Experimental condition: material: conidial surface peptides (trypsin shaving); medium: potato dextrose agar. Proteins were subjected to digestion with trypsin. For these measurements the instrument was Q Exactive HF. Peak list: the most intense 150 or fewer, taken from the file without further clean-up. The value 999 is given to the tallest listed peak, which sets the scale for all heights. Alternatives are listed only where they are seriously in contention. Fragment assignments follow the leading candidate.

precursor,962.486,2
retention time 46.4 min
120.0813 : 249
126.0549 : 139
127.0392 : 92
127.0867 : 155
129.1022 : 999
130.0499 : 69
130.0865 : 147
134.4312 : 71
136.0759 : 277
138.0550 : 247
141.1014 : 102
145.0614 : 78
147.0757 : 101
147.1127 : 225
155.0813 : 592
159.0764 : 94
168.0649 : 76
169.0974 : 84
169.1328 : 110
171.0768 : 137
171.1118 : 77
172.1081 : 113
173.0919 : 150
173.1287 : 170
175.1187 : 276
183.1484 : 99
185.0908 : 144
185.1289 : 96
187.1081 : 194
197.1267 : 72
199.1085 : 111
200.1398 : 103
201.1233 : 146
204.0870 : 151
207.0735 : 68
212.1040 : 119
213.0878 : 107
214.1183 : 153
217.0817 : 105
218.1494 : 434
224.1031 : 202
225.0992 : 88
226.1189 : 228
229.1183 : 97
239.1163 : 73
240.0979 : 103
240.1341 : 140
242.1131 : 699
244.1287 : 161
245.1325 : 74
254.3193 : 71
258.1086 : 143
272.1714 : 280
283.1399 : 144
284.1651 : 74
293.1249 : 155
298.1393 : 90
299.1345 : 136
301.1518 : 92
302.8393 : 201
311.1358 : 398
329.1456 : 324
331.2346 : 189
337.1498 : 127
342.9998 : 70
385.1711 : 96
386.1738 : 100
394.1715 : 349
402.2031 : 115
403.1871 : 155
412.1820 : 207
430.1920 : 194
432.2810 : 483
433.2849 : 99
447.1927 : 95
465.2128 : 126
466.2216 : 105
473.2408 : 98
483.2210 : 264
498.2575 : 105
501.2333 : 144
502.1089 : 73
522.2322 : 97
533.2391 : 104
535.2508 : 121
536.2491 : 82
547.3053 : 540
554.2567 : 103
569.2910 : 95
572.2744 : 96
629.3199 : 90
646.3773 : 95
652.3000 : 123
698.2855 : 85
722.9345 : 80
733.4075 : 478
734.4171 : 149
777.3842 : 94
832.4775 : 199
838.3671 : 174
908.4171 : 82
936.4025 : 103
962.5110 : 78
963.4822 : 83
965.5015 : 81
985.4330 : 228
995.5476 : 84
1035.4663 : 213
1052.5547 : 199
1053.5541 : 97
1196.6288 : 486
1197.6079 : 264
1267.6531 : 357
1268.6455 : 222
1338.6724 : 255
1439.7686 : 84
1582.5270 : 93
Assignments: 147.1127 -> y1, 218.1494 -> y2, 331.2346 -> y3, 432.2810 -> y4, 547.3053 -> y5, 646.3773 -> y6, 733.4075 -> y7, 832.4775 -> y8, 995.5476 -> y9, 1052.5547 -> y10, 1196.6288 -> y12, 1267.6531 -> y13, 130.0865 -> y1-NH3, 200.1398 -> y2-H2O, 201.1233 -> y2-NH3, 129.1022 -> a2, 224.1031 -> int(PGS-H2O), 226.1189 -> int(TAA-H2O), 242.1131 -> int(PGS), 244.1287 -> int(TAA), 301.1518 -> int(TAAG), 329.1456 -> int(PGSS), 430.1920 -> int(PGSST), 501.2333 -> int(PGSSTA), 136.0759 -> immonium Y, 433.2849 -> y4 M+1, 734.4171 -> y7 M+1, 1053.5541 -> y10 M+1, 1268.6455 -> y13 M+1
Suggested sequence: GVPGSSTAAGSGYVSVDTLAK, probability 98%
Elemental formula: C82H134N22O31 | Bond coverage: 12 of 20 | Measured neutral mass: 1922.957 Da | Peptide ends: one end was not made by the enzyme